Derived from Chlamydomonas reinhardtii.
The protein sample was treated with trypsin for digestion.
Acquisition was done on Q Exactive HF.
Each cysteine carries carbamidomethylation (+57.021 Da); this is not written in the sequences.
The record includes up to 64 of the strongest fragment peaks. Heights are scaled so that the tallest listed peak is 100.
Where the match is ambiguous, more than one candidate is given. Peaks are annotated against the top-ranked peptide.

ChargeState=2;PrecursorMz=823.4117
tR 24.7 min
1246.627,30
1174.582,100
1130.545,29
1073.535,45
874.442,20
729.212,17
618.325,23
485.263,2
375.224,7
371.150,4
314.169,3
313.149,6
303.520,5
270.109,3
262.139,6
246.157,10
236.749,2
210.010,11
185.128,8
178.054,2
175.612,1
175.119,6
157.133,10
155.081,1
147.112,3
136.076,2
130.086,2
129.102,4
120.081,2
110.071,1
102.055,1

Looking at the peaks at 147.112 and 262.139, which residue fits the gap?
The separation is 115.027, consistent with aspartate (D) at residue mass 115.027.

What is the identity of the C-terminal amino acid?
K, that is, lysine.

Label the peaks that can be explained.
147.11 -> y1 +K, 262.14 -> y2 +D, 375.22 -> y3 +L, 618.33 -> y5 +GW, 874.44 -> y7 +QQ, 1073.54 -> y9 +AQ, 1174.58 -> y10 +T, 185.13 -> b2 +AI, 314.17 -> b3 +E, 129.10 -> y1-H2O, 130.09 -> y1-NH3, 157.13 -> a2, 102.06 -> E immonium

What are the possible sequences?
AIESATAQQQGWLDK
Posterior probability: 0.99